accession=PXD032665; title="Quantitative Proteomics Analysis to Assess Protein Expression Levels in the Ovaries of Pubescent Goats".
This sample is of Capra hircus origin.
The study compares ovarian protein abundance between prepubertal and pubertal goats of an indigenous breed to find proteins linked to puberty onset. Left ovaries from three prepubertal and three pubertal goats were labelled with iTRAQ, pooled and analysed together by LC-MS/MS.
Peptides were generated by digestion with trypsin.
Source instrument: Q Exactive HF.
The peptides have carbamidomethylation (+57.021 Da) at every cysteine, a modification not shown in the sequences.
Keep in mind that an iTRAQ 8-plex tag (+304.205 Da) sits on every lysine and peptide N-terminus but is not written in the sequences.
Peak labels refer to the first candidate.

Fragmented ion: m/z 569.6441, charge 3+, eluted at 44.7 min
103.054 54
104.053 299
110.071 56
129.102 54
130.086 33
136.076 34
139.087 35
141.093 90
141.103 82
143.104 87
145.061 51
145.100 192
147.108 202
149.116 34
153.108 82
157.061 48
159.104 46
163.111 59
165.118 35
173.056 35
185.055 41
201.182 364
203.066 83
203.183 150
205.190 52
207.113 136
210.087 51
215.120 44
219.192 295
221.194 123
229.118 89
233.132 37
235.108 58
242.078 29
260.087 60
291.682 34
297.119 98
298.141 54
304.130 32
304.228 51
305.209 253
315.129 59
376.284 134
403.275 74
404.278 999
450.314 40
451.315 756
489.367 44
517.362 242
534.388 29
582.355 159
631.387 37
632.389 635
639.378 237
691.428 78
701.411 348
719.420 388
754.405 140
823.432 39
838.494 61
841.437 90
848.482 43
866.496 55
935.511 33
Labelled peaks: 104.053 M immonium | 145.061 int(N(deam)G-CO) | 173.056 int(N(deam)G) | 185.055 int(DS-H2O) | 203.066 int(DS) | 207.113 int(SF-CO) | 229.118 int(LD) | 235.108 int(SF) | 242.078 int(SN(deam)G-H2O) | 260.087 int(SN(deam)G) | 291.682 y2++ | 305.209 cleaved tag | 376.284 a1 | 404.278 b1 | 451.315 y1 | 489.367 a2 | 517.362 b2 | 582.355 y2 | 632.389 b3 | 639.378 y3 | 691.428 a4 | 701.411 b4-H2O | 719.420 b4 | 754.405 y4 | 823.432 y5-H2O | 838.494 a5 | 841.437 y5 | 848.482 b5-H2O | 866.496 b5 | 935.511 b6-H2O
Suggested sequence: VLDSFSN(deam)GMK
Confidence: confident
Could also be: none found
PTMs: deamidation on N7 | Precursor error: -3.8 ppm | Cleavages seen: 9 of 9 | Residues the ladder does not order: none